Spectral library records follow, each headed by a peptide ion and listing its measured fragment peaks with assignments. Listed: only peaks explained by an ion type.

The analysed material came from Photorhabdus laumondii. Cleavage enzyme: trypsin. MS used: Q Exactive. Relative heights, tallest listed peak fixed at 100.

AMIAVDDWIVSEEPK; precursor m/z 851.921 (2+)
129.10 11 y1-H2O
143.12 8 int AV-CO
147.11 7 y1
157.13 10 int IA-CO
171.11 7 int AV
175.09 48 a2
185.13 24 int IA
203.09 100 b2
213.16 5 int IV
226.15 6 y2-H2O
227.10 9 int EP
244.17 46 y2
284.20 5 int IAV
316.17 77 b3
355.20 18 y3-H2O
359.21 7 a4
387.21 48 b4
417.14 10 int DDW
486.28 7 b5
502.25 7 y4
530.22 10 int DDWI
589.28 46 y5
688.35 40 y6
801.44 27 y7
902.41 5 b8
987.52 24 y8
1102.55 19 y9
1217.57 79 y10
1316.64 51 y11
1387.68 60 y12
1500.76 13 y13
How sure: 99%

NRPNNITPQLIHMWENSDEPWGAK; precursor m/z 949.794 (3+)
199.18 9 int LI-CO
218.15 10 y2
226.12 16 int PQ
227.18 8 int LI
254.12 10 b2-NH3
269.11 12 int HM
271.15 15 b2
275.17 33 y3
339.20 11 int PQL
341.16 10 int PWG
405.71 12 b7(2+)
518.27 19 b9(2+)
558.30 70 y5
574.81 38 b10(2+)
631.35 9 b11(2+)
669.34 14 y6-H2O
687.35 28 y6
699.88 85 b12(2+)
709.37 17 b6
765.40 48 b13(2+)
793.84 47 y13(2+)
810.42 68 b7
858.45 15 b14(2+)
889.40 12 y8
922.96 22 b15(2+)
944.12 32 parent-NH3(3+)
979.99 9 b16(2+)
1003.45 30 y9
1019.48 11 y17(2+)
1035.53 30 b9
1081.02 33 b18(2+)
1120.63 9 a10
1132.49 36 y10
1137.02 12 b19-NH3(2+)
1145.54 49 b19(2+)
1148.62 38 b10
1233.71 29 a11
1261.70 100 b11
1289.12 8 y22(2+)
1318.57 79 y11
1398.76 9 b12
1449.61 62 y12
1586.67 39 y13
How sure: 99%

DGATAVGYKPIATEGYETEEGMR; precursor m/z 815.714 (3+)
173.06 42 b2
173.09 16 int AT
175.12 16 y1
203.10 8 int TE-CO
231.10 10 int TE
244.09 50 b3
270.11 10 int TEG-H2O
282.18 8 int PIA
288.12 12 int TEG
292.17 13 int YK
327.13 42 b4-H2O
345.14 30 b4
353.15 12 y6-NH3(2+)
363.18 28 y3
398.17 68 b5-H2O
416.18 48 b5
492.22 30 y4
497.24 21 b6-H2O
515.25 22 b6
621.26 29 y5
722.31 84 y6
791.86 15 y14(2+)
833.34 11 y7-H2O
851.36 74 y7
855.90 16 y15(2+)
956.94 8 y17-H2O(2+)
965.95 32 y17(2+)
1014.42 35 y8
1051.00 20 y19(2+)
1071.44 100 y9
1101.53 14 y20(2+)
1144.60 11 b12
1200.48 28 y10
1228.63 8 b13-NH3
1301.54 29 y11
1372.57 27 y12
1431.72 9 b15
1432.72 9 b15+i
1564.70 11 y14-H2O
1582.71 89 y14
How sure: 99%